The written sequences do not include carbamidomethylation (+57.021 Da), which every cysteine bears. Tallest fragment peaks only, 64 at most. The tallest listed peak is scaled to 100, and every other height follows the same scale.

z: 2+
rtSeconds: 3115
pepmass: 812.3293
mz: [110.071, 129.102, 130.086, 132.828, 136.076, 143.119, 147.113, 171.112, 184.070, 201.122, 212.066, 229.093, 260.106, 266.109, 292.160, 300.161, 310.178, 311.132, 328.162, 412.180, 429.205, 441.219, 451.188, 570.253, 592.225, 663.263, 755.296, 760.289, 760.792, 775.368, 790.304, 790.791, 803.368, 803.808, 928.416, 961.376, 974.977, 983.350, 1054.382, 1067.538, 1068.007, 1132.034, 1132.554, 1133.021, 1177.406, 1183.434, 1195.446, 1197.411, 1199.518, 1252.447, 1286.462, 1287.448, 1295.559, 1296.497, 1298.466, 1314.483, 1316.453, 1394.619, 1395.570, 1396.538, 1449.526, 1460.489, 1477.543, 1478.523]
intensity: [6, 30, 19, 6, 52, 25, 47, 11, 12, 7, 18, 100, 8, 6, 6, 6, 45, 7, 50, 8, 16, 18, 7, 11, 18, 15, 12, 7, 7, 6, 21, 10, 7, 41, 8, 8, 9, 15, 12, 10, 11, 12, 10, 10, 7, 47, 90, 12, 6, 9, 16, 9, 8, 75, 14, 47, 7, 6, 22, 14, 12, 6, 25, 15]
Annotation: y1 +K (147.11), y2 +Y (310.18), y3 +M (441.22), y4 +E (570.25), y7 +MME (961.38), y9 +PD[Cation:Na] (1195.45), y10 +T (1296.50), y11 +V (1395.57), y12²⁺ +N (755.30), b2 +NN (229.09), b3 +V (328.16), b4 +T (429.21), b6 +PD[Cation:Na] (663.26), b9 +MME (1054.38), b10 +E (1183.43), b11 +M (1314.48), b12 +Y (1477.54), y1-H2O (129.10), y1-NH3 (130.09), b2-NH3 (212.07), b3-NH3 (311.13), b4-NH3 (412.18), b12-NH3 (1460.49), a3 (300.16), precursor-NH3²⁺ (803.81), internal VT (201.12), Imm-Y (136.08)
Match: NNVTPDMMEEMYK with a sodium ion in place of a proton (+21.982 Da); the site is not settled
Probability: 90%
Alternatives: none in contention
Organism: Mus musculus
Observed mass: 1622.644 Da

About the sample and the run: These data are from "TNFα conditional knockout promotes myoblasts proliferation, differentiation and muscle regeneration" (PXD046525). Organism: Mus musculus. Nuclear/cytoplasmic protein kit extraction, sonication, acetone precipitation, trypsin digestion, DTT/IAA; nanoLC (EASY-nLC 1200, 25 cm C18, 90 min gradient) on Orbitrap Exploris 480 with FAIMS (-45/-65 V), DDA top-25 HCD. Experimental condition: material: primary myoblasts; genotype: floxed control (Tnf flox); time: 2 days differentiation; extract: nuclear protein fraction. The proteins were cleaved with trypsin. Instrument and fragmentation method: Orbitrap Exploris 480, HCD.